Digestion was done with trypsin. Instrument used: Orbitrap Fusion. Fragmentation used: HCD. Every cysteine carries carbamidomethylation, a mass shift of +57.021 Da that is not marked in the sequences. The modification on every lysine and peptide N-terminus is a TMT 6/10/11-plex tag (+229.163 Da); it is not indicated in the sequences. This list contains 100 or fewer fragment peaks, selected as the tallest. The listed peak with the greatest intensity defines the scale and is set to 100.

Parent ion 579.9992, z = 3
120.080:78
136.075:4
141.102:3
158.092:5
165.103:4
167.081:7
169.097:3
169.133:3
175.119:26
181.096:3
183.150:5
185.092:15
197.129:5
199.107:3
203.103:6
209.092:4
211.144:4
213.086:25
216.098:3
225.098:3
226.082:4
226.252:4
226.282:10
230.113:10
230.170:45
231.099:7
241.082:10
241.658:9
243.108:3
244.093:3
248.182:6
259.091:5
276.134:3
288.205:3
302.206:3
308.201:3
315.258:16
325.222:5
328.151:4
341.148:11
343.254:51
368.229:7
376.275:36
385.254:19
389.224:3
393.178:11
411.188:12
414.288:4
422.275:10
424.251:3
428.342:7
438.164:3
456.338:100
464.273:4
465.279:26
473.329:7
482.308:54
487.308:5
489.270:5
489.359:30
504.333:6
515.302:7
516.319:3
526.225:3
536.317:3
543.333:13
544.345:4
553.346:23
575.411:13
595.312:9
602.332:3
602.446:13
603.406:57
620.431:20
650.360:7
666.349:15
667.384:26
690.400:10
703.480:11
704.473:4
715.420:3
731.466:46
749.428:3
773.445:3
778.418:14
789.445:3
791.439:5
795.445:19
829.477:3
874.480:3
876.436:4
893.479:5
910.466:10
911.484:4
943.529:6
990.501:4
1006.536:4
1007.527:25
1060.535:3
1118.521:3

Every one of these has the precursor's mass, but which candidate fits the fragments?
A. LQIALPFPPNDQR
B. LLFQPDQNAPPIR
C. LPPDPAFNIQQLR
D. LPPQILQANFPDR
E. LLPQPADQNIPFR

Answer B: LLFQPDQNAPPIR. In terms of matched b and y ions, the counts are 2 for A, 14 for B, 4 for C, 2 for D and 3 for E.

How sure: 0.99
Fragment annotation:
456.338: b2
120.080: imm(F)
603.406: b3
482.308: y4
343.254: b1
731.466: b4
230.170: tag ion
667.384: y6
175.119: y1
465.279: y4-NH3
213.086: int. PD
1007.527: y9
553.346: y5
795.445: y7
385.254: y3
315.258: a1
185.092: int. PD-CO
778.418: y7-NH3
575.411: a3
341.148: int. QPD
910.466: y8
241.658: y4²⁺
650.360: y6-NH3
428.342: a2
368.229: y3-NH3
158.092: y1-NH3
183.150: int. PI-CO
211.144: int. PI
990.501: y9-NH3
526.225: int. PDQNA
141.102: int. AP-CO
276.134: int. FQ
536.317: y5-NH3
244.093: int. DQ
216.098: int. DQ-CO
169.097: int. AP
288.205: y2
243.108: int. QN